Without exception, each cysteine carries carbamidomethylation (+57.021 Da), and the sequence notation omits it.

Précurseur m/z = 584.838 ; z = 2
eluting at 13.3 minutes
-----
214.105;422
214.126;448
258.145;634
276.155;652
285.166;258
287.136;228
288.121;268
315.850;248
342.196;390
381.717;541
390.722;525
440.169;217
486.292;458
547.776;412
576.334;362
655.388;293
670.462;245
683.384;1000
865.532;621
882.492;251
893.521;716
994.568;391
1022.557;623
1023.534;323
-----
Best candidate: RQPK(lac)TPLEK (70%); alternatively anything else (30%)
Measured neutral mass: 1167.661 Da
Peak annotations:
- y2, 276.155
- y4, 486.292
- b2, 285.166
- b5, 683.384
- b5(2+), 342.196
- b6(2+), 390.722
- b7, 893.521
- b8, 1022.557
- y2-H2O, 258.145
- b6-H2O(2+), 381.717
- a5, 655.388
- a7, 865.532
- a8, 994.568

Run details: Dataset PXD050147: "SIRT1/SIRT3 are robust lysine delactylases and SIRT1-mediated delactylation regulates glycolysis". The sample was taken from Homo sapiens. HepG2 cell lysates were digested in solution with trypsin. Peptides were enriched with pan anti-Kla or pan anti-Kac antibody beads in NETN buffer, eluted with 0.1% TFA, and analysed label-free on a Q Exactive HF. Sample conditions: strain: HepG2; material: cells; health: hepatoblastoma; genotype: SIRT1 knockout; extract: lysine lactylation peptide enrichment (pan anti-Kla). Cleaved with trypsin. Acquisition: HCD on Q Exactive HF.